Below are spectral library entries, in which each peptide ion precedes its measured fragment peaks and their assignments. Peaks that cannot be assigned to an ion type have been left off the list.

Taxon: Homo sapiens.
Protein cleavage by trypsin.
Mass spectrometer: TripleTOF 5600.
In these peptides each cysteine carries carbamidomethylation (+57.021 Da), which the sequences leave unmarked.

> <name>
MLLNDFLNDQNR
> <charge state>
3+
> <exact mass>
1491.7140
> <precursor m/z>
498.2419
idx,MZ,rel_int,ion
1,120.082,49,immonium F
2,217.138,39,a2
3,358.213,18,b3
4,400.197,19,y3-NH3
5,417.221,68,y3
6,456.246,19,int(LLND)
7,532.246,78,y4
8,587.278,83,b5
9,629.268,39,y5-NH3
10,646.296,100,y5
11,717.319,46,b6-NH3
12,734.360,43,b6
13,742.343,30,y6-NH3
14,1021.471,17,y8
END
Conf.: 99%

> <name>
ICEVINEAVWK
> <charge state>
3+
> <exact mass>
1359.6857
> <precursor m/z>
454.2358
idx,MZ,rel_int,ion
1,84.044,75,immonium E-H2O
2,86.095,99,immonium L/I
3,274.120,59,b2
4,333.190,76,y2
5,389.148,39,int(CEV)
6,502.226,100,b4
7,503.298,48,y4
8,615.311,28,b5
9,729.350,37,b6
10,746.390,42,y6
END
Conf.: 95%